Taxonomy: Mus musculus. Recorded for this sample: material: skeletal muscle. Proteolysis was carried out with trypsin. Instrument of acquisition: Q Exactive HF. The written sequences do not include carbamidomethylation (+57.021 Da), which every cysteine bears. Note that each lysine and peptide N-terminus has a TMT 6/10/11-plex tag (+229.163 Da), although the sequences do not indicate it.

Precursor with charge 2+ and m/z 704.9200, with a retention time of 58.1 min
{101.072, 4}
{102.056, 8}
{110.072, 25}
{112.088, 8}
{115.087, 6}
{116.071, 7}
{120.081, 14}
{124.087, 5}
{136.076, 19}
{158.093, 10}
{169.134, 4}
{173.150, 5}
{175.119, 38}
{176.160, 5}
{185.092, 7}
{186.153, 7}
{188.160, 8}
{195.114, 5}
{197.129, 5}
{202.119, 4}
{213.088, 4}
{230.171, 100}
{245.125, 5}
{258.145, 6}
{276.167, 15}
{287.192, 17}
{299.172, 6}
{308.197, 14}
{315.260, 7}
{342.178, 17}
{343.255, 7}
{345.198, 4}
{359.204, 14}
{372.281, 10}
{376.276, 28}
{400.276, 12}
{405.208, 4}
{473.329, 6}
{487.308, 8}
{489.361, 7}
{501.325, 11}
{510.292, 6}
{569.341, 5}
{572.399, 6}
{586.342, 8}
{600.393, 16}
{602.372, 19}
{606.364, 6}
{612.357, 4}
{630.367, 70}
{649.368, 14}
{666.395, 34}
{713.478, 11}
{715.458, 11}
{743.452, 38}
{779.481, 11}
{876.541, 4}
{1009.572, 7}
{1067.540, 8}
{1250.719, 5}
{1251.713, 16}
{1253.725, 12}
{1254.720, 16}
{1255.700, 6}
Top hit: GLTEIPPIPSR - strong
PTMs: only the fixed ones
Elemental formula: C61[13C]4H110N15[15N]O18
Calculated monoisotopic mass: 1407.8289 Da
Precursor mass error: -2.4 ppm
Intensity explained: 61%
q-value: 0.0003
From protein: Keratocan (Kera, O35367)
Residues: 63-73
Observed mass: 1407.825 Da
Order not shown by the fragments: P7-I8, P9-S10
Interpreted peaks: 175.119 -> y1, 359.204 -> y3, 569.341 -> y5, 666.395 -> y6, 779.481 -> y7, 1009.572 -> y9, 287.192 -> b1, 400.276 -> b2, 501.325 -> b3, 630.367 -> b4, 743.452 -> b5, 158.093 -> y1-NH3, 245.125 -> y2-NH3, 342.178 -> y3-NH3, 276.167 -> y5-H2O++, 649.368 -> y6-NH3, 612.357 -> b4-H2O, 372.281 -> a2, 473.329 -> a3, 602.372 -> a4, 715.458 -> a5, 185.092 -> int PS, 195.114 -> int PP, 308.197 -> int IPP, 102.056 -> imm E, 112.088 -> imm R-NH3, 230.171 -> cleaved tag
Probable co-eluting peptide: ISGLIYEETR, 2+, precursor 705.40. Ions: 405.208 -> y3, 487.308 -> b3, 600.393 -> b4, 713.478 -> b5, 876.541 -> b6, 1067.540 -> y9